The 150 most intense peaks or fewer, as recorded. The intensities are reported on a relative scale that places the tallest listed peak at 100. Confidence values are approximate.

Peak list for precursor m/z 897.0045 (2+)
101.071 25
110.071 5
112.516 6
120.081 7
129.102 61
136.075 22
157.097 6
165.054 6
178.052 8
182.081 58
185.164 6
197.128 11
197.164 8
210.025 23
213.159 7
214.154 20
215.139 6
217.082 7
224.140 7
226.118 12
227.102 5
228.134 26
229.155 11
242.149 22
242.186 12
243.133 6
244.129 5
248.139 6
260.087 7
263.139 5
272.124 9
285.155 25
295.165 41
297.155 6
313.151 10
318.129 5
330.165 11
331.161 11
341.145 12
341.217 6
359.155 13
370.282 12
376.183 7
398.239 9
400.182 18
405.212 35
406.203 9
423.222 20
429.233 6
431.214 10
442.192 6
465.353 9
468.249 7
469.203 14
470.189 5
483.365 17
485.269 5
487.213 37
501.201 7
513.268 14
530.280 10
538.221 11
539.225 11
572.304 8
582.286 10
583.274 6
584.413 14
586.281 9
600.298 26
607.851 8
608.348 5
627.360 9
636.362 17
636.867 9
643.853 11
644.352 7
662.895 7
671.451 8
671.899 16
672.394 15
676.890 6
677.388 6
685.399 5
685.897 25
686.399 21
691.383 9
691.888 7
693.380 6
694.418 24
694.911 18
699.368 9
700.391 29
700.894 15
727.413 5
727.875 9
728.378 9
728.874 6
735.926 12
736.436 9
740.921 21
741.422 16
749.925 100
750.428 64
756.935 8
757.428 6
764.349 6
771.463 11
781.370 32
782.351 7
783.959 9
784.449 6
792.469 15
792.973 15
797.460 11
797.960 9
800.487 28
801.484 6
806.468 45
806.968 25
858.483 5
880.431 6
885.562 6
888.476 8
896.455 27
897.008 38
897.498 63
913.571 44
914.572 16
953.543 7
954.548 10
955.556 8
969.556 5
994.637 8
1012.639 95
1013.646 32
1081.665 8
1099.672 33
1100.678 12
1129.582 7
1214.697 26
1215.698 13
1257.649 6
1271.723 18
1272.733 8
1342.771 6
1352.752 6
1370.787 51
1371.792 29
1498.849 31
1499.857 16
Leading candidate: KIKITSELVSN[Deamidated]GVQIY - near certain
PTMs: deamidation on N11
Molecular formula: C81H137N19O26
Theoretical neutral mass: 1791.9982 Da
Precursor error: -2.1 ppm
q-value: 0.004
Neutral mass: 1791.994 Da
Order not shown by the fragments: K1-I2
Explained peaks: 182.081 y1, 295.165 y2, 423.222 y3, 781.370 y7, 242.186 b2, 370.282 b3, 483.365 b4, 584.413 b5, 671.451 b6, 800.487 b7, 913.571 b8, 1012.639 b9, 1099.672 b10, 1214.697 b11, 607.851 b11^2, 1271.723 b12, 636.362 b12^2, 1370.787 b13, 685.897 b13^2, 1498.849 b14, 749.925 b14^2, 806.468 b15^2, 405.212 y3-18, 764.349 y7-17, 465.353 b4-18, 994.637 b9-18, 1081.665 b10-18, 627.360 b12-18^2, 676.890 b13-18^2, 677.388 b13-17^2, 740.921 b14-18^2, 797.460 b15-18^2, 897.008 p^2, 129.102 internal GV-28, 157.097 internal GV, 185.164 internal LV-28, 197.128 internal IT-18, 213.159 internal LV, 214.154 internal QI-28, 215.139 internal IT, 217.082 internal SE, 228.134 internal VQ, 242.149 internal QI, 243.133 internal EL, 260.087 internal SN[Deamidated]G, 272.124 internal N[Deamidated]GV, 285.155 internal GVQ, 318.129 internal TSE, 330.165 internal SEL, 341.217 internal VQI, 359.155 internal VSN[Deamidated]G, 398.239 internal GVQI, 400.182 internal N[Deamidated]GVQ, 429.233 internal SELV, 431.214 internal ITSE, 101.071 imm(Q), 136.075 imm(Y), 608.348 b11^2 iso1, 636.867 b12^2 iso1, 686.399 b13^2 iso1, 741.422 b14-18^2 iso1, 750.428 b14^2 iso1, 797.960 b15-18^2 iso1, 801.484 b7 iso1, 806.968 b15^2 iso1, 914.572 b8 iso1, 1013.646 b9 iso1, 1100.678 b10 iso1, 1215.698 b11 iso1, 1272.733 b12 iso1, 1371.792 b13 iso1, 1499.857 b14 iso1

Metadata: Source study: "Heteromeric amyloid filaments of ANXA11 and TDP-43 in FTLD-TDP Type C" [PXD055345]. Organism(s): Homo sapiens. Conditions of this sample: material: prefrontal cortex, sarkosyl-insoluble filament extract; clinical group: FTLD-TDP type C; extract: sarkosyl-insoluble, chymotrypsin digest; fraction: 1. Protease for the digest: chymotrypsin. Instrument used: Q Exactive Plus. Fragmentation used: HCD.